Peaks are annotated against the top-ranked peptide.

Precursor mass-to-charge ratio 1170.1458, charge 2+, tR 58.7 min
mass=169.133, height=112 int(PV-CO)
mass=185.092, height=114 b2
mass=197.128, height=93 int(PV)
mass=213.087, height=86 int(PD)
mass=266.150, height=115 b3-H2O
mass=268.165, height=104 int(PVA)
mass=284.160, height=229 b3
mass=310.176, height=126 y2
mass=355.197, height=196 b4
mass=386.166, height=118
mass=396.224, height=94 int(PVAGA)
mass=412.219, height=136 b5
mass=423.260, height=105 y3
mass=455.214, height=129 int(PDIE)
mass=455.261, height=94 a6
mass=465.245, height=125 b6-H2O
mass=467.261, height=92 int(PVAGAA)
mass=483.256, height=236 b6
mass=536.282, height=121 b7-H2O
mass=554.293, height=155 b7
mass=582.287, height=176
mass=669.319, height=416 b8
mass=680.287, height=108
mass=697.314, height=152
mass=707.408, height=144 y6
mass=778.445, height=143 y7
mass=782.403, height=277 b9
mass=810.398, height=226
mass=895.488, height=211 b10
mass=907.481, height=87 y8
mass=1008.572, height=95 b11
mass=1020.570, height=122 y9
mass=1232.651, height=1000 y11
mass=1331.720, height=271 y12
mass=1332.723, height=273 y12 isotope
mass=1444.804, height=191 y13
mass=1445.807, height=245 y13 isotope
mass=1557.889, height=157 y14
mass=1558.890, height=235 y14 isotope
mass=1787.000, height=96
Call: SPVAGAADILLVPDIEAGNILYK
How sure: 99%
Mods: none
Elemental formula: C107H175N25O33
Monoisotopic mass: 2338.2784 Da
Mass error: -0.6 ppm
Share of listed intensity explained: 88%
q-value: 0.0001
Source protein: Phosphate butyryltransferase (ptb2, B5YA15)
Organism: Coprothermobacter proteolyticus
Neutral mass: 2338.277 Da
Residues whose order the peaks leave open: S1-P2, P13-D14, G18-I20, Y22-K23

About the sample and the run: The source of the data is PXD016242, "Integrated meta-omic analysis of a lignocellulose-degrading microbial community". Cells separated from substrate by centrifugation, bead-beating lysis, SDS-PAGE with each lane cut into 16 slices, in-gel trypsin digestion, C18 desalting; nanoLC-MS/MS on Q Exactive, 90 min gradient, data-dependent top-10, label-free quantification. Sample conditions: organism: SEM1b microbial consortium (Ruminiclostridium thermocellum, Coprothermobacter proteolyticus, Methanothermobacter thermautotrophicus and others); material: cells from culture; medium: spruce cellulose medium; time: 13 h. For digestion, trypsin was used. The fragmentation method was HCD, and the measurements were made on Q Exactive.